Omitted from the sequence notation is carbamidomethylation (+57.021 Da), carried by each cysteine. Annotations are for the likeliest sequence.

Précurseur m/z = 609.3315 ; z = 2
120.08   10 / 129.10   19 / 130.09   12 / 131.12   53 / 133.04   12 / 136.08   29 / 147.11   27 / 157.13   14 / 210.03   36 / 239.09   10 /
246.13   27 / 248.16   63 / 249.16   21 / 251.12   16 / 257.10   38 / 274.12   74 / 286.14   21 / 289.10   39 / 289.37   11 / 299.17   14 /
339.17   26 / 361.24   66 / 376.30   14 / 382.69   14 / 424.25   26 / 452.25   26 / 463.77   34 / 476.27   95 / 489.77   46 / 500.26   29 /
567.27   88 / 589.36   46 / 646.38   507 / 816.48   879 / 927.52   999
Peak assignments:
mz,ion
147.11,y1 +K
248.16,y2 +T
361.24,y3 +L
476.27,y4 +N[Deamidated]
589.36,y5 +L
646.38,y6 +G
816.48,y8 +GL
274.12,b2 +LC
129.10,y1-H2O
130.09,y1-NH3
927.52,y9-NH3
463.77,y9-H2O^2
246.13,a2
286.14,int(GLN[Deamidated])
289.10,int(CQ)
299.17,int(QGL)
133.04,Imm-C(cam)
Top candidate: LCQGLGLN[Deamidated]LTK (secure, 99%)
Molecular formula: C52H92N14O17S; Explained intensity: 85%; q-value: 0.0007; Observed mass: 1216.648 Da; Residues the ladder does not order: L1-C2, G4-L5

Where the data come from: Sample organism: Homo sapiens. Recorded for this sample: clinical group: ovarian cancer metastasis; extract: ECM enrichment, urea solubilization, trypsin digest. Proteins were proteolysed with trypsin. The measurements were made on Q Exactive.